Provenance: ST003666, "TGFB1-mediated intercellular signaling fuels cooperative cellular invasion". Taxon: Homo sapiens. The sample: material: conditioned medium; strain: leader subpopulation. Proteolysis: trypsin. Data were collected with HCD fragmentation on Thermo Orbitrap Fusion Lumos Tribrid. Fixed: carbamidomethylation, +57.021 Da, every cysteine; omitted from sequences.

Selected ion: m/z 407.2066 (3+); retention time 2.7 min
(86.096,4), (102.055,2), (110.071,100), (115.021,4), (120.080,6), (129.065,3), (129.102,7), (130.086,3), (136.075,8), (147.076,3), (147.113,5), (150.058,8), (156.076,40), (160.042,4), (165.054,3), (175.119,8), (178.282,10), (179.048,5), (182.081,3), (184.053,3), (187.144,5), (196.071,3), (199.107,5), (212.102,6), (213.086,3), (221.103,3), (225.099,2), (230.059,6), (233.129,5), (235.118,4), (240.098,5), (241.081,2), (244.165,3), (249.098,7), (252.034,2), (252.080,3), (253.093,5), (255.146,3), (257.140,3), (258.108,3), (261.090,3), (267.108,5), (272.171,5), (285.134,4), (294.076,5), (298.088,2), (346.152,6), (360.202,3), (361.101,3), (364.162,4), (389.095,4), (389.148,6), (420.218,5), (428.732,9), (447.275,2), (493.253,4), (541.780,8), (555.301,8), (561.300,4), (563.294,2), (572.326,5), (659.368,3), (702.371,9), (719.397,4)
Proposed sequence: HPEHFSGRPR
Confidence: near certain
Other candidates: none
Elemental formula: C53H78N20O14 | Theoretical neutral mass: 1218.6006 Da | Intensity explained: 51% | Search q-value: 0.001 | Protein's organism: Homo sapiens | Precursor neutral mass: 1218.598 Da | Peptide ends: one end was not made by the enzyme | Order not fixed by the main ion series: S6-R8
Explained peaks: H immonium (110.071) | y7^2 (428.732) | y6-NH3 (702.371) | y5-NH3 (555.301) | y9^2 (541.780) | y1 (175.119) | int EH-H2O (249.098) | b3-H2O (346.152) | F immonium (120.080) | y5 (572.326) | y2 (272.171) | int EH (267.108) | y7-NH3^2 (420.218) | y6 (719.397) | y8^2 (493.253) | int HF (285.134) | b2 (235.118) | b3 (364.162) | int HF-CO (257.140) | y6^2 (360.202) | y2-NH3 (255.146) | E immonium (102.055)